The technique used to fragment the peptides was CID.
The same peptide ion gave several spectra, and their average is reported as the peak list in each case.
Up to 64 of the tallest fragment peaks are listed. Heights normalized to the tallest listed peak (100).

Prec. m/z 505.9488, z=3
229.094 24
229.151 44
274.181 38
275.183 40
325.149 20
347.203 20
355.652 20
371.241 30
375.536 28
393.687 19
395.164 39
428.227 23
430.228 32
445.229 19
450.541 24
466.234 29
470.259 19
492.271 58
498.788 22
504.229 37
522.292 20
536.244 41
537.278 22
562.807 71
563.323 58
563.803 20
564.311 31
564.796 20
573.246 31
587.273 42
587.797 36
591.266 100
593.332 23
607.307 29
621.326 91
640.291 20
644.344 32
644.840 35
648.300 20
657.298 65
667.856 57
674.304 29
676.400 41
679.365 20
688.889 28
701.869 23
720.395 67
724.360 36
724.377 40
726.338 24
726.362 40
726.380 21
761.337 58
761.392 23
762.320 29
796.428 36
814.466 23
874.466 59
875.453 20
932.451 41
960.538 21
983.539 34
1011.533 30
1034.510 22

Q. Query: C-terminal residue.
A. L/I (leucine or isoleucine).

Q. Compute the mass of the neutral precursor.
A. Mass (neutral) 1514.825 Da, computed as (m/z − 1.00728) × 3.

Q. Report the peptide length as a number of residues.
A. 14 amino acid residues.

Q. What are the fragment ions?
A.
mz,ion
229.151,y2 +PL
796.428,y7
701.869,y13^2
564.311,b5
621.326,b6 +G
720.395,b7 +V
874.466,b9 +PG
1011.533,b10 +H
562.807,b11^2 +I
644.344,b12^2 +Y
593.332,a6
983.539,a10
395.164,internal EHAG
644.840,b12^2 13C

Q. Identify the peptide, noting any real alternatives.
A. LLEHAGVPGHIYPL
Match confidence: 99%